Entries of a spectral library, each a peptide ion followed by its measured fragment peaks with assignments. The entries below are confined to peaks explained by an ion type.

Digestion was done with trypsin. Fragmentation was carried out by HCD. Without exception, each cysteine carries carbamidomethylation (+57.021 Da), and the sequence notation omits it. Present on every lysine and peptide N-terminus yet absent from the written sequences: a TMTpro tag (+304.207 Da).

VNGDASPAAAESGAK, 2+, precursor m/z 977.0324
pic 169.097 / 0.03 [internal PA]
pic 240.135 / 0.05 [internal PAA]
pic 305.215 / 0.41 [whole tag]
pic 311.171 / 0.05 [internal PAAA]
pic 376.288 / 0.38 [a1]
pic 404.283 / 0.84 [b1]
pic 440.215 / 0.06 [internal PAAAE]
pic 451.320 / 0.72 [y1]
pic 490.331 / 0.04 [a2]
pic 518.326 / 0.32 [b2]
pic 522.358 / 0.23 [y2]
pic 527.247 / 0.03 [internal PAAAES]
pic 553.312 / 0.03 [y9++]
pic 575.348 / 0.11 [b3]
pic 579.379 / 0.45 [y3]
pic 666.411 / 0.67 [y4]
pic 673.355 / 0.04 [b4-NH3]
pic 690.375 / 1.00 [b4]
pic 733.416 / 0.08 [a5]
pic 744.388 / 0.03 [b5-NH3]
pic 761.412 / 0.50 [b5]
pic 777.448 / 0.06 [y5-H2O]
pic 795.454 / 0.32 [y5]
pic 820.448 / 0.15 [a6]
pic 830.432 / 0.15 [b6-H2O]
pic 831.421 / 0.07 [b6-NH3]
pic 848.443 / 0.97 [b6]
pic 866.491 / 0.45 [y6]
pic 927.491 / 0.03 [b7-H2O]
pic 937.528 / 0.31 [y7]
pic 968.026 / 0.14 [prec-H2O++]
pic 988.540 / 0.07 [a8]
pic 998.528 / 0.03 [b8-H2O]
pic 999.508 / 0.03 [b8-NH3]
pic 1008.565 / 0.08 [y8]
pic 1016.534 / 0.28 [b8]
pic 1059.576 / 0.05 [a9]
pic 1070.546 / 0.02 [b9-NH3]
pic 1087.572 / 0.31 [b9]
pic 1105.619 / 0.87 [y9]
pic 1158.609 / 0.17 [b10]
pic 1174.639 / 0.02 [y10-H2O]
pic 1192.651 / 0.24 [y10]
pic 1263.689 / 0.33 [y11]
pic 1287.652 / 0.21 [b11]
pic 1374.685 / 0.07 [b12]
pic 1378.721 / 0.04 [y12]
pic 1431.705 / 0.05 [b13]
pic 1435.736 / 0.10 [y13]
pic 1474.745 / 0.03 [a14]
pic 1502.742 / 0.11 [b14]
pic 1532.747 / 0.02 [y14-NH3]
pic 1549.780 / 0.16 [y14]
Probability correct: 99%

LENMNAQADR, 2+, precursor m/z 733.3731
pic 101.071 / 0.05 [Q immonium]
pic 104.053 / 0.10 [M immonium]
pic 112.087 / 0.09 [R-NH3 immonium]
pic 157.108 / 0.03 [y1-H2O]
pic 158.092 / 0.13 [y1-NH3]
pic 175.119 / 1.00 [y1]
pic 273.119 / 0.08 [y2-NH3]
pic 290.146 / 0.05 [y2]
pic 305.214 / 0.20 [whole tag]
pic 314.146 / 0.03 [internal NAQ]
pic 344.157 / 0.07 [y3-NH3]
pic 361.183 / 0.07 [y3]
pic 390.304 / 0.13 [a1]
pic 418.298 / 0.23 [b1]
pic 431.171 / 0.03 [internal NMNA]
pic 472.215 / 0.04 [y4-NH3]
pic 489.246 / 0.07 [y4]
pic 519.345 / 0.03 [a2]
pic 543.253 / 0.02 [y5-NH3]
pic 547.341 / 0.16 [b2]
pic 560.279 / 0.12 [y5]
pic 657.296 / 0.08 [y6-NH3]
pic 661.384 / 0.27 [b3]
pic 674.322 / 0.08 [y6]
pic 724.366 / 0.02 [prec-H2O++]
pic 724.860 / 0.07 [prec-NH3++]
pic 764.429 / 0.04 [a4]
pic 788.339 / 0.02 [y7-NH3]
pic 792.425 / 0.13 [b4]
pic 805.363 / 0.11 [y7]
pic 902.378 / 0.08 [y8-NH3]
pic 906.467 / 0.12 [b5]
pic 919.405 / 0.29 [y8]
pic 977.504 / 0.11 [b6]
pic 1030.439 / 0.03 [y9-H2O]
pic 1048.448 / 0.22 [y9]
pic 1105.564 / 0.04 [b7]
pic 1274.589 / 0.03 [b9-NH3]
Probability correct: 99%

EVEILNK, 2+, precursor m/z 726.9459
pic 102.056 / 0.07 [E immonium]
pic 305.214 / 0.80 [whole tag]
pic 406.262 / 0.17 [a1]
pic 434.256 / 0.78 [b1]
pic 451.320 / 0.87 [y1]
pic 505.331 / 0.09 [a2]
pic 533.325 / 0.30 [b2]
pic 565.363 / 0.56 [y2]
pic 634.370 / 0.09 [a3]
pic 644.357 / 0.07 [b3-H2O]
pic 662.369 / 1.00 [b3]
pic 678.447 / 0.52 [y3]
pic 717.946 / 0.06 [prec-H2O++]
pic 718.437 / 0.09 [prec-NH3++]
pic 747.457 / 0.13 [a4]
pic 775.452 / 0.76 [b4]
pic 791.532 / 0.22 [y4]
pic 888.536 / 0.49 [b5]
pic 920.576 / 0.17 [y5]
pic 1002.583 / 0.24 [b6]
pic 1019.644 / 0.19 [y6]
Probability correct: 90%

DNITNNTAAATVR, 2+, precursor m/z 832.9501
pic 112.087 / 0.10 [R-NH3 immonium]
pic 158.093 / 0.24 [y1-NH3]
pic 175.119 / 1.00 [y1]
pic 257.161 / 0.13 [y2-NH3]
pic 274.187 / 0.12 [y2]
pic 305.215 / 0.17 [whole tag]
pic 358.208 / 0.08 [y3-NH3]
pic 375.235 / 0.09 [y3]
pic 420.242 / 0.74 [b1]
pic 446.272 / 0.10 [y4]
pic 506.290 / 0.10 [a2]
pic 517.310 / 0.13 [y5]
pic 534.285 / 0.48 [b2]
pic 588.347 / 0.17 [y6]
pic 619.374 / 0.22 [a3]
pic 647.369 / 0.37 [b3]
pic 689.394 / 0.13 [y7]
pic 748.416 / 0.18 [b4]
pic 786.412 / 0.07 [y8-NH3]
pic 803.437 / 0.14 [y8]
pic 824.443 / 0.24 [prec-NH3++]
pic 824.937 / 0.48 [prec-NH3++ isotope]
pic 862.462 / 0.11 [b5]
pic 917.482 / 0.15 [y9]
pic 976.505 / 0.10 [b6]
pic 1018.529 / 0.28 [y10]
pic 1131.610 / 0.09 [y11]
pic 1148.590 / 0.06 [b8]
pic 1149.592 / 0.08 [b8 isotope]
pic 1228.637 / 0.09 [y12-NH3]
pic 1245.656 / 0.45 [y12]
Probability correct: 99%

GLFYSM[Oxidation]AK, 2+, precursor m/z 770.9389
pic 120.081 / 0.01 [F immonium]
pic 136.076 / 0.02 [Y immonium]
pic 305.215 / 0.14 [whole tag]
pic 334.241 / 0.02 [a1]
pic 362.236 / 0.26 [b1]
pic 447.325 / 0.14 [a2]
pic 451.320 / 0.27 [y1]
pic 475.320 / 0.32 [b2]
pic 522.358 / 0.21 [y2]
pic 594.394 / 0.23 [a3]
pic 605.395 / 0.17 [y3-CH4SO]
pic 622.389 / 0.37 [b3]
pic 669.393 / 0.04 [y3]
pic 692.427 / 0.25 [y4-CH4SO]
pic 738.939 / 1.00 [prec-CH4SO++]
pic 756.424 / 0.08 [y4]
pic 757.457 / 0.15 [a4]
pic 761.933 / 0.01 [prec-H2O++]
pic 785.452 / 0.26 [b4]
pic 844.489 / 0.08 [a5]
pic 854.475 / 0.04 [b5-H2O]
pic 855.490 / 0.18 [y5-CH4SO]
pic 872.484 / 0.20 [b5]
pic 919.488 / 0.05 [y5]
pic 955.521 / 0.11 [b6-CH4SO]
pic 1001.509 / 0.01 [b6-H2O]
pic 1002.559 / 0.12 [y6-CH4SO]
pic 1019.519 / 0.04 [b6]
pic 1026.558 / 0.10 [b7-CH4SO]
pic 1066.557 / 0.03 [y6]
pic 1090.563 / 0.03 [b7]
pic 1115.644 / 0.04 [y7-CH4SO]
Probability correct: 99%